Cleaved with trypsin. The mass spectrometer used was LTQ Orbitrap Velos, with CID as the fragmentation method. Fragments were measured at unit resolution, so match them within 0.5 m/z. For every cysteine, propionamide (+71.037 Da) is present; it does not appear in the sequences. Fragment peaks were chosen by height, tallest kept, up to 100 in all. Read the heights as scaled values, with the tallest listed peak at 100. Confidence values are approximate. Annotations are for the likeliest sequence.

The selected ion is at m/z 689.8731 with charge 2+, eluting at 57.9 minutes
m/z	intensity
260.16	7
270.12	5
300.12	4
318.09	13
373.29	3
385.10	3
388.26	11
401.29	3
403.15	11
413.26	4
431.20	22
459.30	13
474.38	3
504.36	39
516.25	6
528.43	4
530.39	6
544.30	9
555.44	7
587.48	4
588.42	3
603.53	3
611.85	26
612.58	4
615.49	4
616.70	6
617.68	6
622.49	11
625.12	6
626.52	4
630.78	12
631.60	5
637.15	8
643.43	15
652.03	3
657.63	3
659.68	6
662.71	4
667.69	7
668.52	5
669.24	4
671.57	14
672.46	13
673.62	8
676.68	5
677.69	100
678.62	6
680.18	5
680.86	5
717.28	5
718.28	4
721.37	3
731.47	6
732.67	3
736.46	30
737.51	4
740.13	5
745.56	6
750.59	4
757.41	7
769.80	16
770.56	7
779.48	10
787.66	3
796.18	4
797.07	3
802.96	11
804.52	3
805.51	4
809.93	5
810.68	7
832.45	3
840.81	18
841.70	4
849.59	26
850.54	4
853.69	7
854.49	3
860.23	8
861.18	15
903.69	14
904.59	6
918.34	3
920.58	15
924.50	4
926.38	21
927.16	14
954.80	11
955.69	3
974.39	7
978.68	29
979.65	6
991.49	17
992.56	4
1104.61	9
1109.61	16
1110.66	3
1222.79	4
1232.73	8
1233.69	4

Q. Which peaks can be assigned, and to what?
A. [(270.12, "b3"), (373.29, "a4"), (388.26, "y3"), (401.29, "b4"), (459.30, "y4"), (530.39, "b5"), (611.85, "y10++"), (622.49, "y5"), (643.43, "b6"), (736.46, "y6"), (737.51, "y6 isotope"), (757.41, "b7"), (849.59, "y7"), (850.54, "y7 isotope"), (920.58, "b8"), (978.68, "y8"), (979.65, "y8 isotope"), (991.49, "b9"), (992.56, "b9 isotope"), (1104.61, "b10"), (1109.61, "y9"), (1110.66, "y9 isotope"), (1222.79, "y10"), (1232.73, "b11"), (1233.69, "b11 isotope")]

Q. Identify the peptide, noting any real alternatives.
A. GVLMEINYALQK (99%)

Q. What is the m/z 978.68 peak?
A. m/z: 978.68 | Ion: y8 | Description: the last 8 residues (EINYALQK), charge 1+